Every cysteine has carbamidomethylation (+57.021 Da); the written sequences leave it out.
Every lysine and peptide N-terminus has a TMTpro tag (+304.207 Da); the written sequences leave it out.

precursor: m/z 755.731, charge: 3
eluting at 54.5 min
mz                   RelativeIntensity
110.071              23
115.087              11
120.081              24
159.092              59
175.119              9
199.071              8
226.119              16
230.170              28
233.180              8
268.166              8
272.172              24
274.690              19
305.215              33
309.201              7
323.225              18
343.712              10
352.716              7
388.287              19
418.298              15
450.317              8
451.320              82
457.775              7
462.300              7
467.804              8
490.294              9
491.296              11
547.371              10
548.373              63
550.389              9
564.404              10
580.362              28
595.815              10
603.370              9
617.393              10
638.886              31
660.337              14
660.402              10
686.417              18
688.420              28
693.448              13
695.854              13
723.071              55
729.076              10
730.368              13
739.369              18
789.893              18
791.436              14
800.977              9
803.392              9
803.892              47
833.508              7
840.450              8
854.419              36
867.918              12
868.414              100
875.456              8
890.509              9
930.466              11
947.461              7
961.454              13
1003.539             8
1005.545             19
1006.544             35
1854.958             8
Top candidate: INQMVCNS(+79.97)DRVLK - 0.99
Theoretical neutral mass: 2264.1668 Da | Explained intensity: 21% | Source protein: Retinoblastoma-associated protein (RB1, P06400) | Position in protein: 848-860 | Species: Homo sapiens | Neutral mass: 2264.171 Da
Fragment matches: 305.215 cleaved tag, 418.298 b1, 451.320 y1, 467.804 y5^2+, 564.404 y2, 660.402 b3, 723.071 parent-H3PO4^3+, 791.436 b4, 803.392 y10^2+, 875.456 y12-H3PO4^2+, 890.509 b5

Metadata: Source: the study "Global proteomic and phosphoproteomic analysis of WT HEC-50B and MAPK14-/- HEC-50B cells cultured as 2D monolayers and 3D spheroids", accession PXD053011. This one is from Homo sapiens. The study asks how 3D spheroid culture, which mimics malignant peritoneal effusion, changes the proteome and phosphoproteome of high grade endometrial carcinoma cells, and whether the kinase MAPK14 (p38a) is needed for these changes. Wild type and MAPK14 knockout HEC-50B cells were grown as 2D monolayers or 3D spheroids for 12 days in biological triplicate, then TMTpro 16plex labelled and pooled. These runs are the phosphopeptide-enriched fractions of the pooled plex. Conditions of this sample: strain: HEC-50B; material: cells; time: 12 days culture; extract: phosphopeptides (Fe-NTA enrichment); mixed conditions: wild type and MAPK14 knockout, 2D monolayer and 3D spheroid; fraction: 4. The peptides come from proteins digested with trypsin. For these measurements the instrument was Orbitrap Exploris 480 and fragmentation was done by HCD.